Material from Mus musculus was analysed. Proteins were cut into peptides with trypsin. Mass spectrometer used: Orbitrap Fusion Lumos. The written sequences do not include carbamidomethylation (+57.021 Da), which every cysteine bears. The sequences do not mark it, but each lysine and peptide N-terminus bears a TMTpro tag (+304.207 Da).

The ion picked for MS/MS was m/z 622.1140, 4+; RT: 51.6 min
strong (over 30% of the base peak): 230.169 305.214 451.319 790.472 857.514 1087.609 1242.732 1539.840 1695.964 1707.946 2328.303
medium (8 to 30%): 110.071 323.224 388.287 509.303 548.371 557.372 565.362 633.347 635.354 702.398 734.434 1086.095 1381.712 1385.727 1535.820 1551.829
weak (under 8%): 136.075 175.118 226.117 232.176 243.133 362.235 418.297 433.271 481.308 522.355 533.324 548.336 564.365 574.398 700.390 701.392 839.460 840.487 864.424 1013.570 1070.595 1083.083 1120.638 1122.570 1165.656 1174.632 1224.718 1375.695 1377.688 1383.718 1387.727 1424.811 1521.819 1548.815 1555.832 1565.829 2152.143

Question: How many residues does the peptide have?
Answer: 13 residues long.

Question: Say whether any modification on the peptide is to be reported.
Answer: None to report.

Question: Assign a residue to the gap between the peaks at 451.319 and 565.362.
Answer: The gap amounts to 114.043; the matching residue is asparagine (N) at residue mass 114.043.

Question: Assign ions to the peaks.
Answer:
Y immonium	136.075
cleaved tag	305.214
b1	418.297
y1	451.319
y2-17	548.336
b2-17	557.372
y2	565.362
b2	574.398
y4	790.472
int. DQYK	839.460
b5-17	840.487
b5	857.514
b9	1695.964

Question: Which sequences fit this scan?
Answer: IRPADQYKDPQNK (near certain)

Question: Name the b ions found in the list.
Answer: b1, b2, b5 and b9.

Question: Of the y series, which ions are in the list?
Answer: y1, y2 and y4.

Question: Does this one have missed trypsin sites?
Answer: missed=1; after K8.

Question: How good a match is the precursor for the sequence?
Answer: With a calculated m/z of 622.1140, the error comes to -0.1 ppm.